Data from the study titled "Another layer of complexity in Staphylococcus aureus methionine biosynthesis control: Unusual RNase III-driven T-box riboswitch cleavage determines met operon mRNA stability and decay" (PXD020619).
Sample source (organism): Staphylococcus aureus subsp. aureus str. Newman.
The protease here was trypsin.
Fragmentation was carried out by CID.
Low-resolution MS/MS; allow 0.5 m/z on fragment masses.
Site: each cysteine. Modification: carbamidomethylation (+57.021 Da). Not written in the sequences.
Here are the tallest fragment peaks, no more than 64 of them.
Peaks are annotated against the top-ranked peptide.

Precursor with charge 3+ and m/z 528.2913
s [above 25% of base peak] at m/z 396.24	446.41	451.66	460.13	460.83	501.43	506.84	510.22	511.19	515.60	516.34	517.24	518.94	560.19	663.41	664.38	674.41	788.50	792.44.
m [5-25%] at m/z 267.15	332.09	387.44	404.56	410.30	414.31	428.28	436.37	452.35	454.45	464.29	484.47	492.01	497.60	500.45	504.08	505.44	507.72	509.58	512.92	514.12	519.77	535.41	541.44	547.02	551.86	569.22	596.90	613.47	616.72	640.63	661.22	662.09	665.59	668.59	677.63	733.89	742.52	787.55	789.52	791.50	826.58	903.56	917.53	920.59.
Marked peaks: 446.41 y4+ | 517.24 y5+ | 664.38 y6+ | 792.44 y7+ | 920.59 y8+ | 674.41 y12++ | 742.52 y13++ | 464.29 b4+ | 535.41 b5+ | 663.41 b6+ | 791.50 b7+ | 396.24 b7++ | 460.13 b8++ | 428.28 y4-H2O+
Likeliest peptide: VK(+8)DLAQQQFAGYAK(+8)
Estimated probability: 0.99
Chemical formula: C59[13C]12H111N15[15N]4O21
Error: +2.2 ppm
Intensity explained: 33%
Bond coverage: 9 of 13
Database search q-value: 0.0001
Neutral mass: 1581.852 Da
Order not fixed by the main ion series: D3-L4, G11-K14